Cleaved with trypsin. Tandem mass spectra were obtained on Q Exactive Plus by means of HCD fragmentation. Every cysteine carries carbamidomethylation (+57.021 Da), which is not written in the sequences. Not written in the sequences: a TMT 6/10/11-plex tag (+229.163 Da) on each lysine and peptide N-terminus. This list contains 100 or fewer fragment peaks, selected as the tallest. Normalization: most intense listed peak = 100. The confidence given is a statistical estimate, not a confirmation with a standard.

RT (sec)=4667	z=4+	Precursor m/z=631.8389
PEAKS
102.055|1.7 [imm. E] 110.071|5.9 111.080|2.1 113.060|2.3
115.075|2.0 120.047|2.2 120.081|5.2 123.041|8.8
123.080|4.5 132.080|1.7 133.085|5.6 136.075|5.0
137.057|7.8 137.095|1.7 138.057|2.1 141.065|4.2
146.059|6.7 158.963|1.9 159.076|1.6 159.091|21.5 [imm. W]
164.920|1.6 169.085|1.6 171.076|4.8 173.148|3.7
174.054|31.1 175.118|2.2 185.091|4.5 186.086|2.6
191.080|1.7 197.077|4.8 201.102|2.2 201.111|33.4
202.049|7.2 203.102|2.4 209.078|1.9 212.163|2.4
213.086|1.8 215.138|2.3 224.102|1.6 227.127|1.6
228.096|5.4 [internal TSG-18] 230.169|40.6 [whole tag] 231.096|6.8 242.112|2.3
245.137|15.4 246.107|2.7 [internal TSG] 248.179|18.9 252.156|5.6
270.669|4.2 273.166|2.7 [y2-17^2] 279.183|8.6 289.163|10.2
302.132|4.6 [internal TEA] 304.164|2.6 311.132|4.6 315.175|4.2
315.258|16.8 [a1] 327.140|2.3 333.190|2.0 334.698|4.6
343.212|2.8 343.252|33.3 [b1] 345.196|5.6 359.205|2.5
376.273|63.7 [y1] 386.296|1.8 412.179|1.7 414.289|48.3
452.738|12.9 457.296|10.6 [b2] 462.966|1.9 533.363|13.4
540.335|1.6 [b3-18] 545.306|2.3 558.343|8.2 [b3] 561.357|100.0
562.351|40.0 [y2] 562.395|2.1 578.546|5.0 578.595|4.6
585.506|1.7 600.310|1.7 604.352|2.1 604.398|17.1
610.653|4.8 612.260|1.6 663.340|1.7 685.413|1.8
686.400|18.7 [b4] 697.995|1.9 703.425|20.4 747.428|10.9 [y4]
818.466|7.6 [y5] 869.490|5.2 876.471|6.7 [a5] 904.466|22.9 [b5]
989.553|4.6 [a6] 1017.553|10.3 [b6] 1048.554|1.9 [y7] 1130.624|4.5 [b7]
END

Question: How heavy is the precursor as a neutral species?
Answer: The calculation (m/z − 1.00728) × 4 returns 2523.326 Da.

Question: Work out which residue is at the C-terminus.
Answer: Lysine, K.

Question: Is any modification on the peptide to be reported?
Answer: Yes. Present: dioxidation on W5.

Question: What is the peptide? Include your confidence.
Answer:
- INTQW(diox)LLTSGTTEANAWK	90%

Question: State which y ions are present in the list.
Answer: y1, y2, y4, y5 and y7.

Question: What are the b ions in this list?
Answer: b1, b2, b3, b4, b5, b6 and b7.

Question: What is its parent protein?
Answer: Streptavidin (P22629, Streptomyces avidinii), residues 128 to 145.

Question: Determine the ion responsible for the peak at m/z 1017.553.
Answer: It is b6 at m/z 1017.553: the first 6 residues (INTQWL), charge 1+.